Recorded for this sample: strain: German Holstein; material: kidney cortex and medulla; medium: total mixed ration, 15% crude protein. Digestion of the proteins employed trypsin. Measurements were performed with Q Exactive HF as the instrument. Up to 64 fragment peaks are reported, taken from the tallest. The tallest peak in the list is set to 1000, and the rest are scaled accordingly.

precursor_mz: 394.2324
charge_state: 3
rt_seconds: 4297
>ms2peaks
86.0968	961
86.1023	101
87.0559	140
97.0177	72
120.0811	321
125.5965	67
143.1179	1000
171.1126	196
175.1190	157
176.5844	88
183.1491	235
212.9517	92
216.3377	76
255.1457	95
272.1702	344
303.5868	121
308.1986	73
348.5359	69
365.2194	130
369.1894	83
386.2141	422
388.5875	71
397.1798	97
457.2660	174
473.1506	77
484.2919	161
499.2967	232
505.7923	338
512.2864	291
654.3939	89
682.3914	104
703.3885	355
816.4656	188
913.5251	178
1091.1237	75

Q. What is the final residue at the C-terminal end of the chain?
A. That is arginine (R).

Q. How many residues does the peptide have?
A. It contains 11 residues.

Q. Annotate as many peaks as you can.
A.
ion	m/z
L/I immonium	86.0968
N immonium	87.0559
F immonium	120.0811
a2	143.1179
b2	171.1126
y1	175.1190
y2-NH3	255.1457
y2	272.1702
int LPP	308.1986
b4	365.2194
y3-NH3	369.1894
y3	386.2141
y8^2	457.2660
y4	499.2967
y9^2	505.7923
int PPLGF	512.2864
a7	654.3939
b7	682.3914
y6	703.3885
y7	816.4656
y8	913.5251

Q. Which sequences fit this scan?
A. GLPPLGFLNPR (99%)

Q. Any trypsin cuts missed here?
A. Count: 0.

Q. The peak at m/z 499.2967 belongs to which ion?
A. The ion y4 accounts for m/z 499.2967: the last 4 residues (LNPR), charge 1+.

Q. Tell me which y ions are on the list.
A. y1, y2, y3, y4, y6, y7, y8 and y9.